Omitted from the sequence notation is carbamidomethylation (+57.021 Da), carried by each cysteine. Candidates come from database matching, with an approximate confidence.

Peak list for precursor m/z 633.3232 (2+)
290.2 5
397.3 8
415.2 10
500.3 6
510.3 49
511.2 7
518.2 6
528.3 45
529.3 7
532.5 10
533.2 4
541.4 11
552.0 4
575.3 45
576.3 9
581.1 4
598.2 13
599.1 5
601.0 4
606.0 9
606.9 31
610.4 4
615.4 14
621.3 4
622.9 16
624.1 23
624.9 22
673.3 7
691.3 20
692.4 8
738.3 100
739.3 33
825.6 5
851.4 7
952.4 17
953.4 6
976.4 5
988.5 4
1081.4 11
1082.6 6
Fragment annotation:
- y2 +DR, 290.2
- y4 +DI, 518.2
- y5 +G, 575.3
- y6 +Y, 738.3
- y7 +I, 851.4
- y8 +T, 952.4
- y9 +E, 1081.4
- y9(2+), 541.4
- y10(2+) +I, 598.2
- b4, 415.2
- b5 +I, 528.3
- b6 +Y, 691.3
- b9 +GDI, 976.4
- b4-18, 397.3
- b5-18, 510.3
- b6-18, 673.3
- p-18(2+), 624.1
- b5-18 isotope, 511.2
- b5 isotope, 529.3
- y5 isotope, 576.3
- b6 isotope, 692.4
- y6 isotope, 739.3
- y8 isotope, 953.4
- y9 isotope, 1082.6
Possible peptides: {"AIETIYGDIDR": "very strong"}
Molecular formula: C55H88N14O20
Monoisotopic mass: 1264.6299 Da
Bonds covered: 8 of 10

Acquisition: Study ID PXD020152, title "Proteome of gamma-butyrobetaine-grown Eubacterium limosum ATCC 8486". Organism: Eubacterium limosum. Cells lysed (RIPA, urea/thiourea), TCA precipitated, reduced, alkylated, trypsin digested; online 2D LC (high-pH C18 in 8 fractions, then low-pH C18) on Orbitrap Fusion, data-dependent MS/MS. Conditions of this sample: strain: ATCC 8486; genome: CP019962.1; material: cells; treatment: gamma-butyrobetaine as growth substrate; dose: 50 mM; medium: defined anaerobic low salt medium. The proteins underwent trypsin digestion. Acquired on Orbitrap Fusion. MS2 resolution: low (0.5 m/z tolerance).